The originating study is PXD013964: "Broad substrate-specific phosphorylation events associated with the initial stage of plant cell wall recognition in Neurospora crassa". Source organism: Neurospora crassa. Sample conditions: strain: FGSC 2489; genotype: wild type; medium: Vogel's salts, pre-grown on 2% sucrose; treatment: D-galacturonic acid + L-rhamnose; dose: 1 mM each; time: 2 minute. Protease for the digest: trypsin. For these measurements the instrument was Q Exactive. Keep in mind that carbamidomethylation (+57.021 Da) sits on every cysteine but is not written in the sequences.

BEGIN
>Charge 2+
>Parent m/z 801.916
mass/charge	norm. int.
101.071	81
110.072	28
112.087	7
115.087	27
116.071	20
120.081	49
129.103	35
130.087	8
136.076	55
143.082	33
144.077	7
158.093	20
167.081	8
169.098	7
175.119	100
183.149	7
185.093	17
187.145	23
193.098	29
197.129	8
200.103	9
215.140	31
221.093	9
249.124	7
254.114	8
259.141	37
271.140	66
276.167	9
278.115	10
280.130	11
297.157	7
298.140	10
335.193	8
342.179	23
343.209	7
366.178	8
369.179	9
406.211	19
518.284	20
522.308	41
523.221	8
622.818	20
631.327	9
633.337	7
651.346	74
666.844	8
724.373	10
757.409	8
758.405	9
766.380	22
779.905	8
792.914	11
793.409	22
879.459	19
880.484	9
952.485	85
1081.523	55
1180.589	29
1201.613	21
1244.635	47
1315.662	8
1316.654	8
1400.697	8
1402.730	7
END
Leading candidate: AAQAPERLDEVFTR
Reliability: 99%
Other contenders: none found
Modifications: none; Chemical formula: C69H111N21O23; Calculated mass: 1601.8162 Da; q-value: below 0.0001; Protein: Small ribosomal subunit protein mS26 (pet123, Q7SHR9); Location: 167-180; Protein's organism: Neurospora crassa; Residues whose order the peaks leave open: P5-E6
Annotated peaks: imm(Q) 101.071, imm(R-NH3) 112.087, a2 115.087, imm(F) 120.081, b2 143.082, y1-NH3 158.093, int AP 169.098, y1 175.119, int AQ 200.103, int FT 249.124, b3-NH3 254.114, y2-NH3 259.141, b3 271.140, y2 276.167, int APE-H2O 280.130, int QAP 297.157, int APE 298.140, b4 342.179, y3-NH3 406.211, y8^2 518.284, y4 522.308, y10-NH3^2 622.818, y10^2 631.327, y5-H2O 633.337, y5 651.346, y11^2 666.844, b7 724.373, y6 766.380, parent-H2O^2 792.914, parent-NH3^2 793.409, y7 879.459, b9 952.485, b10 1081.523, b11 1180.589, y10-NH3 1244.635, y11-NH3 1315.662, y11-NH3 M+1 1316.654